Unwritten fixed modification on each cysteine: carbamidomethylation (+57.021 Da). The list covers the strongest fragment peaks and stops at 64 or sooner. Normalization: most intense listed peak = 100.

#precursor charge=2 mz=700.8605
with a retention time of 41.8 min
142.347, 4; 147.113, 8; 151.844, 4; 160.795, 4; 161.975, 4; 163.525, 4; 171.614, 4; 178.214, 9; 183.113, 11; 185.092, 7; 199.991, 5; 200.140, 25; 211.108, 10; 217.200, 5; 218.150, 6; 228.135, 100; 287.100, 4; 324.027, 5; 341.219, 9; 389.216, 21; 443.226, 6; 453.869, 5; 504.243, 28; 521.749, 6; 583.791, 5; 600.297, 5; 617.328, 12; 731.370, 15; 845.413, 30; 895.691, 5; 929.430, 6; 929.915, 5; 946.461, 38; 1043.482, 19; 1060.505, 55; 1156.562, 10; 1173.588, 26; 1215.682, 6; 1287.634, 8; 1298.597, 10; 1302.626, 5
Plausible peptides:
#1 ININTNNIDGNAK 0.99
Elemental formula: C57H97N19O22 | Monoisotopic mass: 1399.7056 Da | Mass error: +0.6 ppm | Explained intensity: 80% | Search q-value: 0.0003 | Protein match: LCCL domain-containing protein (PBANKA_1035200, A0A509ANB6) | Protein positions: 266-278 | Order taken from the database: G10-N11
What each peak is:
| m/z | ion |
|---|---|
| 147.113 | y1 |
| 218.150 | y2 |
| 389.216 | y4 |
| 504.243 | y5 |
| 617.328 | y6 |
| 731.370 | y7 |
| 845.413 | y8 |
| 946.461 | y9 |
| 1060.505 | y10 |
| 1173.588 | y11 |
| 1287.634 | y12 |
| 228.135 | b2 |
| 341.219 | b3 |
| 600.297 | y6-17 |
| 929.430 | y9-17 |
| 1043.482 | y10-17 |
| 521.749 | y10-18^2+ |
| 1156.562 | y11-17 |
| 211.108 | b2-17 |
| 200.140 | a2 |
| 287.100 | int. DGN |
| 443.226 | int. NINT |

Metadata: This sample is of Plasmodium berghei ANKA origin. The study examines how the cGMP-dependent protein kinase PKG controls calcium signals in malaria parasites through its partner protein ICM1. Phosphoproteomic analysis in Plasmodium berghei gametocytes maps a densely phosphorylated ICM1 region whose phosphorylation depends on PKG activity. Proteins separated by SDS-PAGE, 180-220 kDa band excised, in-gel trypsin digestion, TiO2 then Fe-NTA phosphopeptide enrichment; nanoLC C18 90 min gradient, Orbitrap Fusion Lumos DDA with HCD. Experimental condition: strain: ANKA. The enzyme used for digestion was trypsin. MS used: Orbitrap Fusion Lumos.